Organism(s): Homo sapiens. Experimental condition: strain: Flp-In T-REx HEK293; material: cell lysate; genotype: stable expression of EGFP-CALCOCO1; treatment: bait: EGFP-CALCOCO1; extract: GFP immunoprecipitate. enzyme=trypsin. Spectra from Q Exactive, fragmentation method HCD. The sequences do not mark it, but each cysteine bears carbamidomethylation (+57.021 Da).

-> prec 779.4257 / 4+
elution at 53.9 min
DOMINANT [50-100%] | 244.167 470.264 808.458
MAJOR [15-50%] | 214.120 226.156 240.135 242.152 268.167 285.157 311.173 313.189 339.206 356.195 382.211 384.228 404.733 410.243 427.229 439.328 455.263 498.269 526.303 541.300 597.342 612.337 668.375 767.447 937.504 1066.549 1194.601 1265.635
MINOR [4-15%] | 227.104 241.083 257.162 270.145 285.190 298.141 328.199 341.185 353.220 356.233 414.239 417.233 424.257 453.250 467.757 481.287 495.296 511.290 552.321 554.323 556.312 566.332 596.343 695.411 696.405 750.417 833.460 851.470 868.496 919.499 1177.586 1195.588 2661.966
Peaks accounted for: 244.167 = y2; 470.264 = y4; 541.300 = y5; 612.337 = y6; 808.458 = y8; 404.733 = y8²⁺; 937.504 = y9; 1066.549 = y10; 1194.601 = y11; 1265.635 = y12; 242.152 = b3; 313.189 = b4; 384.228 = b5; 455.263 = b6; 526.303 = b7; 597.342 = b8; 668.375 = b9; 767.447 = b10; 868.496 = b11; 226.156 = y2-H2O; 919.499 = y9-H2O; 1177.586 = y11-NH3; 356.233 = a5; 214.120 = int. AAA; 227.104 = int. EP; 240.135 = int. PAA; 268.167 = int. PVA; 270.145 = int. TPA; 285.157 = int. AAAA; 298.141 = int. APE; 339.206 = int. PVAA; 341.185 = int. TPAA; 353.220 = int. PAAI; 414.239 = int. TLAQ; 424.257 = int. PAAIA; 495.296 = int. PAAIAA
Sequence: AVAAAAAAAVTPAAIAAATTTLAQEEPVAAPEPK
Confidence: confident
Molecular formula: C137H228N36O46
Calculated mass: 3113.6608 Da
Explained intensity: 76%
Species: Homo sapiens